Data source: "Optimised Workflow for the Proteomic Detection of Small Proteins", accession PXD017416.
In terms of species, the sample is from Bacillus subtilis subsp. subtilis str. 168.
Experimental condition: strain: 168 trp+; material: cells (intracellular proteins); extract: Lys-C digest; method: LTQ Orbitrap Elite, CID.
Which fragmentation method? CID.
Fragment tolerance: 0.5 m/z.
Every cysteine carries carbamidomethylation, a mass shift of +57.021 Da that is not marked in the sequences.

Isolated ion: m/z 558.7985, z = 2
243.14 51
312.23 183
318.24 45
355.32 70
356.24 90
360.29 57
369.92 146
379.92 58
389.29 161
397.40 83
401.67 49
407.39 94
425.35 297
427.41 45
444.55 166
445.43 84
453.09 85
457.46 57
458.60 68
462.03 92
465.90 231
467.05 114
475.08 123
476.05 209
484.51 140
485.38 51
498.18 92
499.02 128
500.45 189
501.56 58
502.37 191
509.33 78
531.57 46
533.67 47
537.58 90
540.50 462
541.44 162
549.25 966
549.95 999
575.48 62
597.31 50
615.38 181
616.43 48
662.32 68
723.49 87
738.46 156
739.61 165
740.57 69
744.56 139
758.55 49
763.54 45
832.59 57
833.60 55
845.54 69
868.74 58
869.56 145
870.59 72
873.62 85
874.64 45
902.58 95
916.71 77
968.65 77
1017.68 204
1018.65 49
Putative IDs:
- VN[Deamidated]GTEILAGNK	high
PTMs: deamidation on N2 | Theoretical neutral mass: 1115.5823 Da | Share of listed intensity explained: 28% | From protein: Cadmium, zinc and cobalt-transporting ATPase (cadA, O32219) | Residues: 474-484 | Organism: Bacillus subtilis | Observed mass: 1115.582 Da | Order not shown by the fragments: E5-I6, G9-K11
Matched peaks: 318.24 = y3; 355.32 = b4-H2O; 356.24 = b4-NH3; 389.29 = y4; 502.37 = y5; 509.33 = y10++; 549.95 = prec-H2O++; 597.31 = b6-H2O; 615.38 = b6 or y6; 744.56 = y7; 845.54 = y8; 902.58 = y9; 1017.68 = y10; 1018.65 = y10 isotope